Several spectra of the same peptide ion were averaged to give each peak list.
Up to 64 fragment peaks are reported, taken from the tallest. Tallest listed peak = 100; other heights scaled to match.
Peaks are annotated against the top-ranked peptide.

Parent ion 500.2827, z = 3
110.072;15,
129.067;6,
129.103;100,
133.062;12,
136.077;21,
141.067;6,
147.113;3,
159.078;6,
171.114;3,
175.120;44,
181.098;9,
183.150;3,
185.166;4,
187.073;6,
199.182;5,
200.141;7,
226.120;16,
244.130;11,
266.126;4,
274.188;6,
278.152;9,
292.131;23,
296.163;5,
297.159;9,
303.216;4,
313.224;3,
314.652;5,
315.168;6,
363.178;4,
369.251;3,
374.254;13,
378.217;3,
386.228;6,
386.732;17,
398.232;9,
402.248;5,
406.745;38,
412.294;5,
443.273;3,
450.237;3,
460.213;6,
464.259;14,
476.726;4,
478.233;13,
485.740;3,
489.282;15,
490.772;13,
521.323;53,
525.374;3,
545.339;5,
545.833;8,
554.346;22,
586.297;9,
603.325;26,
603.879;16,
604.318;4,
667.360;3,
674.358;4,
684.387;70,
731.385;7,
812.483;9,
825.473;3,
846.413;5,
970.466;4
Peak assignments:
y1	175.120
y5	603.325
y4	489.282
y5-NH3	586.297
b2	200.141
y7	731.385
y2	274.188
y3	402.248
b4	412.294
y8	846.413
y5 isotope	604.318
y6	674.358
b3	313.224
b5	525.374
Rank 1: AKLVIGADGANSQVR (99%)
PTMs: none | Molecular formula: C63H111N21O21 | Calculated mass: 1497.8263 Da | Matched intensity: 18% | Bonds covered: 12 of 14 | Protein match: 3-demethoxyubiquinol 3-hydroxylase (ubiF, P75728) | Location: 158-172 | Residues the ladder does not order: A1-K2, G6-A7

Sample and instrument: The sample was obtained from Escherichia coli. Fragmentation was carried out by HCD.